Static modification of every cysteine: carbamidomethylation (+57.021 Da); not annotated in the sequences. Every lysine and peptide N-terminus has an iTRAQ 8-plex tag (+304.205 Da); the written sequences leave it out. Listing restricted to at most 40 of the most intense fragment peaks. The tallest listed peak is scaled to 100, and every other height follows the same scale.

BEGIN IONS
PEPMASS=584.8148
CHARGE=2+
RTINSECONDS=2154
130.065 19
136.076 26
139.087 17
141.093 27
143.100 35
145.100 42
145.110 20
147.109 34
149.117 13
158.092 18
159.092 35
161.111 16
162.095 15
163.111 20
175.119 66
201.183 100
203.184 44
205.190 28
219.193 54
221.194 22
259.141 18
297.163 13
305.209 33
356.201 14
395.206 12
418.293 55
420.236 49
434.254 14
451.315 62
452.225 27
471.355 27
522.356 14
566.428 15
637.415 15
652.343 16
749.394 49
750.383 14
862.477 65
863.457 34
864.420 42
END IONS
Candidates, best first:
1. DLSSWTR [likely, 75%]
2. none of these [unlikely, 25%]
Fragment assignments: y1 = 175.12; y6 = 749.39; b1 = 420.24; y1-NH3 = 158.09; y2-NH3 = 259.14; Imm-W = 159.09

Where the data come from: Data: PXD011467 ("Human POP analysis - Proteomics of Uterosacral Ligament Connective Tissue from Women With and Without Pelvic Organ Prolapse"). Origin (species): Homo sapiens. Recorded for this sample: material: uterosacral ligament connective tissue. Protease used: trypsin. What were the spectra measured on? Q Exactive.